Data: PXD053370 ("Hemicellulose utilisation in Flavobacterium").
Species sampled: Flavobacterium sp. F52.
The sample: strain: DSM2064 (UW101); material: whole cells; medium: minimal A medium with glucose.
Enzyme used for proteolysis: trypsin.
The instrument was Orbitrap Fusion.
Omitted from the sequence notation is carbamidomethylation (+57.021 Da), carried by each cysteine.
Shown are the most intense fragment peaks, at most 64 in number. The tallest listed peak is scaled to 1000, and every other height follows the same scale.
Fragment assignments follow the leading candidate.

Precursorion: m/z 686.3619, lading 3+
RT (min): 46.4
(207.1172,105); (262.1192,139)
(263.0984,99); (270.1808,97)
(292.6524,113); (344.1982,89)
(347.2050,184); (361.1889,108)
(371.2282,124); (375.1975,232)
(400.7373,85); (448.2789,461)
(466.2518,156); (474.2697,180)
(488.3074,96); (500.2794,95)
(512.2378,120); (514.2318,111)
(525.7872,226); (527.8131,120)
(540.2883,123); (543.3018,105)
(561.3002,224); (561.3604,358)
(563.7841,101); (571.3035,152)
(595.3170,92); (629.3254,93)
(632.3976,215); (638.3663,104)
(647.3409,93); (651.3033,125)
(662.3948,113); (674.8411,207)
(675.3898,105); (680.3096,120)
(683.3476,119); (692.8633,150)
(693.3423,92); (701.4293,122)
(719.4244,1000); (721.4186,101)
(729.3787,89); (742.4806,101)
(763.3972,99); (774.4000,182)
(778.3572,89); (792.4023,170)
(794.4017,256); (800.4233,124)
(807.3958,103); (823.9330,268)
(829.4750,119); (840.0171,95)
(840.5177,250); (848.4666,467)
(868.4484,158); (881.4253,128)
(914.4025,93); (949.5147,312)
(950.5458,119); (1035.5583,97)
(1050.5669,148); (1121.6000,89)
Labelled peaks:
y7	719.42
y8	848.47
y4	448.28
y5	561.36
y9	949.51
b4	375.20
y10++	525.79
b6	561.30
y6	632.40
a4	347.21
b5	474.27
y15++	792.40
y9-H2O++	466.25
y10	1050.57
b3	262.12
y7-H2O	701.43
y13-H2O++	683.35
b6-H2O	543.30
internal GIV	270.18
y11	1121.60
Interpretation: GFGIVSLFDATTESAISTLK [99%]
Formula: C93H149N21O31 | Bonds covered: 12 of 19
Likely co-fragmented peptide: IIELMEAVDNWIEEPVR (3+), giving y4 500.28, y5 629.33, b6 729.38, b7 800.42